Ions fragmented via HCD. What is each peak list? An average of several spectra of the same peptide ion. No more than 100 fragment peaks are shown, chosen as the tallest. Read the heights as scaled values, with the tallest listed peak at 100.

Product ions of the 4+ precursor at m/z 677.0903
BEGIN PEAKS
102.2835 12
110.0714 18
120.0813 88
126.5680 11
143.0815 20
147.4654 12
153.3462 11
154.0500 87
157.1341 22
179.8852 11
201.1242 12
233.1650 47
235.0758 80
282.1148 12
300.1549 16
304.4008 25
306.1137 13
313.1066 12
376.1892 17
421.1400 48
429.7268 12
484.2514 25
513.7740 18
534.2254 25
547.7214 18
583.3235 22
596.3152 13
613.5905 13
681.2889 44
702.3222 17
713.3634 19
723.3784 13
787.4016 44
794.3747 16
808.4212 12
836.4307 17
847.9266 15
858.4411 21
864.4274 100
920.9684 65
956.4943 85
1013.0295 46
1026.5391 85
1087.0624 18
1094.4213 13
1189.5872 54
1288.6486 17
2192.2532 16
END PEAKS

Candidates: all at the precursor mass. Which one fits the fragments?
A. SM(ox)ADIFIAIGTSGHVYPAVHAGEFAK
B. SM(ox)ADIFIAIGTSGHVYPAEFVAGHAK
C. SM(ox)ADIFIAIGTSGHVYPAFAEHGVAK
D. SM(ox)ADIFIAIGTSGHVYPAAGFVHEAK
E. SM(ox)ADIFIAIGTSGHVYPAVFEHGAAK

D, which is SM(ox)ADIFIAIGTSGHVYPAAGFVHEAK. The counts of b and y ions that match are 17 for A, 17 for B, 17 for C, 20 for D and 18 for E.

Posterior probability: 0.99
Fragment ions: 484.2514 = y(4) | 583.3235 = y(5) | 787.4016 = y(7) | 858.4411 = y(8) | 429.7268 = y(8)²⁺ | 1026.5391 = y(10) | 513.7740 = y(10)²⁺ | 1189.5872 = y(11) | 1288.6486 = y(12) | 713.3634 = y(13)²⁺ | 864.4274 = y(17)²⁺ | 920.9684 = y(18)²⁺ | 956.4943 = y(19)²⁺ | 1013.0295 = y(20)²⁺ | 235.0758 = b(2) | 306.1137 = b(3) | 421.1400 = b(4) | 534.2254 = b(5) | 681.2889 = b(6) | 794.3747 = b(7) | 201.1242 = y(2)-NH3 | 143.0815 = int. AA | 282.1148 = int. SGH | 300.1549 = int. ADI | 376.1892 = int. DIF | 110.0714 = Imm-H | 120.0813 = Imm-F